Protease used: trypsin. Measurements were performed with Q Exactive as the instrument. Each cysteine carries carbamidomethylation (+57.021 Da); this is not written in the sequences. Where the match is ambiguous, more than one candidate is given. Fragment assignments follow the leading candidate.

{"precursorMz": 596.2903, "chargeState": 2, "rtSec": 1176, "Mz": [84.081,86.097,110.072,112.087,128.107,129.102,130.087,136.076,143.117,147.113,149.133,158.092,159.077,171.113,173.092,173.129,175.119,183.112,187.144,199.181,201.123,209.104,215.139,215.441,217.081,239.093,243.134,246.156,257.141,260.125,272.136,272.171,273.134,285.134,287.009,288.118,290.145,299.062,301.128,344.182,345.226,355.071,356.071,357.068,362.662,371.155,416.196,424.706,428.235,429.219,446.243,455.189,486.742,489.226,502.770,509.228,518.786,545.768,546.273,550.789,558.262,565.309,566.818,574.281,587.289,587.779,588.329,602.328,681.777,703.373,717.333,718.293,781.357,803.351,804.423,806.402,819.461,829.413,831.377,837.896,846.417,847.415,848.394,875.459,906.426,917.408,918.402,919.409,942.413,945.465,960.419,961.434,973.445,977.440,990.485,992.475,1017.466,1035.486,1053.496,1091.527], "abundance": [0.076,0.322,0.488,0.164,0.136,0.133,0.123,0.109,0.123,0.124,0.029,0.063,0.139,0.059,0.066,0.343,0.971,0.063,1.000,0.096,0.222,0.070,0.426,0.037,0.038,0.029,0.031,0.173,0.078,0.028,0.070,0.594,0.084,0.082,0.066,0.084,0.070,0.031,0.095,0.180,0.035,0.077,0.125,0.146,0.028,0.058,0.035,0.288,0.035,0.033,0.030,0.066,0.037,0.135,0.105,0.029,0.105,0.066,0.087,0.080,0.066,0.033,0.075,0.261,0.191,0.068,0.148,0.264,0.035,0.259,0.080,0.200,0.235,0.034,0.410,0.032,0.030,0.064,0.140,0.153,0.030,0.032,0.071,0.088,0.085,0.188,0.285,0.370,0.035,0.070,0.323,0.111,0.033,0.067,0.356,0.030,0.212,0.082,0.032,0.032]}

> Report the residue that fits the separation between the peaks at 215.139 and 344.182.
The residue mass of glutamate (E) is 129.043, which matches the gap of 129.043.

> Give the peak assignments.
175.119	y1
290.145	y2
446.243	y3
848.394	y6
424.706	y6++
977.440	y7
489.226	y7++
545.768	y8++
215.139	b2
344.182	b3
1017.466	b8
509.228	b8++
158.092	y1-NH3
272.136	y2-H2O
428.235	y3-H2O
429.219	y3-NH3
558.262	y4-NH3
718.293	y5-NH3
831.377	y6-NH3
416.196	y6-NH3++
960.419	y7-NH3
187.144	a2
587.289	parent-H2O++
587.779	parent-NH3++
86.097	immonium L/I
112.087	immonium R-NH3
546.273	y8++ M+1

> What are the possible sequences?
TIEICERDR - 0.95

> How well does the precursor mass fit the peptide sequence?
Compared with the calculated m/z (596.2930), the error amounts to -4.5 ppm.

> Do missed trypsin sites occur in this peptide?
1 in total, after R7.